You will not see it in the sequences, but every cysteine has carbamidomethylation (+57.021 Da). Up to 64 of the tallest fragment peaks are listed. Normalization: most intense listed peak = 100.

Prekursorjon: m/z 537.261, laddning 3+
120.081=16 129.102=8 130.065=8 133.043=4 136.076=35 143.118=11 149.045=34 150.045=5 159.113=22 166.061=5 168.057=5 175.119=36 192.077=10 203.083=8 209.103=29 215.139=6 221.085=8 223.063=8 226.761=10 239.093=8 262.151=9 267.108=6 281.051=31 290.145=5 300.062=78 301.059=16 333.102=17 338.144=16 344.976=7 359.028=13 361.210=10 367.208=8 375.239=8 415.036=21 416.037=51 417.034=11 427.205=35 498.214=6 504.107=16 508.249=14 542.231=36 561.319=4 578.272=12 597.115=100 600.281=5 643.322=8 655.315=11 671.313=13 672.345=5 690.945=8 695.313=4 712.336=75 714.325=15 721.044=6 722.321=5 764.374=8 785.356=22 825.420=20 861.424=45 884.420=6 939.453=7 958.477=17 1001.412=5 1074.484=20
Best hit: AHELGYNLGIDHDR, 0.99
Mods: none; Elemental formula: C69H104N22O23; Bonds covered: 11 of 13; From protein: BATXSVMPII5 (A0A1L8D675); Neutral mass: 1608.761 Da; Cleavage: one end was not made by the enzyme; Order not shown by the fragments: A1-H2, L4-G5
Annotation: 712.336 y6, 175.119 y1, 542.231 y4, 136.076 immonium Y, 427.205 y3, 209.103 b2, 785.356 b7, 825.420 y7, 338.144 b3, 508.249 b5, 671.313 b6, 655.315 y5, 643.322 a6, 290.145 y2, 695.313 y6-NH3

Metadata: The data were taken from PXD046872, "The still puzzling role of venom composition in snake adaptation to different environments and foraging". Venoms from five sympatric pit viper species (Bothrocophias hyoprora, Bothrops taeniatus, Bothrops bilineatus smaragdinus, Bothrops brazili, Bothrops atrox) collected in the wild in the Amazon rainforest were compared. The aim was to see whether venom composition relates to arboreal versus terrestrial habitat or to species dispersal. Venom gland transcriptomes served as the database for shotgun proteomics of venoms pooled per species, each injected three times. Sample conditions: material: venom (pooled per species); extract: in-solution tryptic digest (FASP); setting: wild-caught, Amazon rainforest. Cleaved with trypsin. Analysis was carried out on Orbitrap Exploris 480.